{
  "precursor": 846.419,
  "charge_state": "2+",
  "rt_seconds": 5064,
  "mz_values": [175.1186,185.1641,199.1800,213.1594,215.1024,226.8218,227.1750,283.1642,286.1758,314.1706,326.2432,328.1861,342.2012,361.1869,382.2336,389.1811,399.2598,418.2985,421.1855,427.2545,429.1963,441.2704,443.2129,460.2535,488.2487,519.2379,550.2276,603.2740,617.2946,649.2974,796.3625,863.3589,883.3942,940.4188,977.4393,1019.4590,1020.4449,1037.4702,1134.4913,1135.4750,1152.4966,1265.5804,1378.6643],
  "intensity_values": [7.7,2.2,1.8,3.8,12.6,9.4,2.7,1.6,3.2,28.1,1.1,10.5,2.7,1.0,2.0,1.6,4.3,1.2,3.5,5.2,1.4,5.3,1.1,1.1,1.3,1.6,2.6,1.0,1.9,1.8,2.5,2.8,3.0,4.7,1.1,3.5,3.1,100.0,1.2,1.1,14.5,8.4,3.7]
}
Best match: VDVLLDPGSFVEMDR
Estimated confidence: firm, 99%
Close rivals: none in contention
Mods: none | Calculated monoisotopic mass: 1690.8236 Da | Source protein: Propionyl-CoA carboxylase beta chain (pccB, Q6MGR4) | Taxon: Bdellovibrio bacteriovorus | Measured neutral mass: 1690.823 Da
Annotation: 175.12: y1 | 421.19: y3 | 550.23: y4 | 649.30: y5 | 796.36: y6 | 883.39: y7 | 940.42: y8 | 1037.47: y9 | 519.24: y9^2 | 1152.50: y10 | 1265.58: y11 | 1378.66: y12 | 215.10: b2 | 314.17: b3 | 427.25: b4 | 1019.46: y9-H2O | 1020.44: y9-NH3 | 1134.49: y10-H2O | 1135.48: y10-NH3 | 286.18: a3 | 399.26: a4 | 185.16: int(VL-CO) | 199.18: int(LL-CO) | 213.16: int(VL) | 227.18: int(LL) | 326.24: int(VLL) | 328.19: int(DVL) | 342.20: int(LLD) | 389.18: int(PGSF) | 441.27: int(DVLL) | 488.25: int(PGSFV) | 617.29: int(PGSFVE)

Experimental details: Digestion enzyme: trypsin. What were the spectra measured on? Orbitrap Fusion Lumos.